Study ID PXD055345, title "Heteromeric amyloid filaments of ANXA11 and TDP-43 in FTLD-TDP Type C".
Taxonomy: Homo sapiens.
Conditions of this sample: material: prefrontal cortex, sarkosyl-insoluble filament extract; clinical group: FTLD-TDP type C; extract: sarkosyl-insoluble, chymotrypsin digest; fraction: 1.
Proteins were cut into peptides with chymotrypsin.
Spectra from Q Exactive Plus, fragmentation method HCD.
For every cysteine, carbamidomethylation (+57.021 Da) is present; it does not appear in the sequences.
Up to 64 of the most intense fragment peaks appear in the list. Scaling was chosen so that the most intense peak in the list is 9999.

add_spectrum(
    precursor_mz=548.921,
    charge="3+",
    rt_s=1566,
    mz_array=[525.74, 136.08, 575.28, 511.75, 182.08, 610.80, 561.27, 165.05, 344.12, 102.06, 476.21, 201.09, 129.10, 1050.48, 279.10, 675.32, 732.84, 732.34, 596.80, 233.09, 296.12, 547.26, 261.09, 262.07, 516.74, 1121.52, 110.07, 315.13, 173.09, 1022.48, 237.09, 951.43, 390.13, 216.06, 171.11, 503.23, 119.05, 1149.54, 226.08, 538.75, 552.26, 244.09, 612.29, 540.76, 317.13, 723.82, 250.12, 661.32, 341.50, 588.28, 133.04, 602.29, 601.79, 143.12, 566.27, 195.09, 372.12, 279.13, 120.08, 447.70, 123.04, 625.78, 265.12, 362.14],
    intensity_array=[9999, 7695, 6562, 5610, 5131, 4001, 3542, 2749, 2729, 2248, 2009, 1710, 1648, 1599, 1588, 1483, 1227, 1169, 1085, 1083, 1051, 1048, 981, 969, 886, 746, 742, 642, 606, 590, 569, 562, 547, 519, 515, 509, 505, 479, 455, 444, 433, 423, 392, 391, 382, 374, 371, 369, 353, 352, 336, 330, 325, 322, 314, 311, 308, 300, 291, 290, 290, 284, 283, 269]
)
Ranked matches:
1. KTRCTSCGVVAENY, confident
Intensity explained: 63% | Cleavages seen: 7 of 13 | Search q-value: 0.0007 | Protein match: NAD-dependent protein deacylase sirtuin-5, mitochondrial (SIRT5, Q9NXA8) | Residues: 163-176 | Taxon: Homo sapiens | Observed mass: 1643.741 Da | Residues the ladder does not order: K1-C7
Fragment annotation:
- 182.08: y1 +Y
- 296.12: y2 +N
- 447.70: b7^2+
- 476.21: b8^2+ +G
- 1050.48: b9 +V
- 525.74: b9^2+
- 1149.54: b10 +V
- 575.28: b10^2+
- 610.80: b11^2+ +A
- 675.32: b12^2+ +E
- 732.34: b13^2+ +N
- 279.10: y2-17
- 516.74: b9-18^2+
- 566.27: b10-18^2+
- 601.79: b11-18^2+
- 723.82: b13-17^2+
- 1022.48: a9
- 143.12: internal-VA-28
- 171.11: internal-VA
- 173.09: internal-AE-28
- 201.09: internal-AE
- 226.08: internal-EN-18
- 244.09: internal-EN
- 315.13: internal-AEN
- 317.13: internal-CGV
- 102.06: imm(E)
- 133.04: imm(C(cam))
- 136.08: imm(Y)
- 602.29: b11-18^2+ iso1
- 732.84: b13^2+ iso1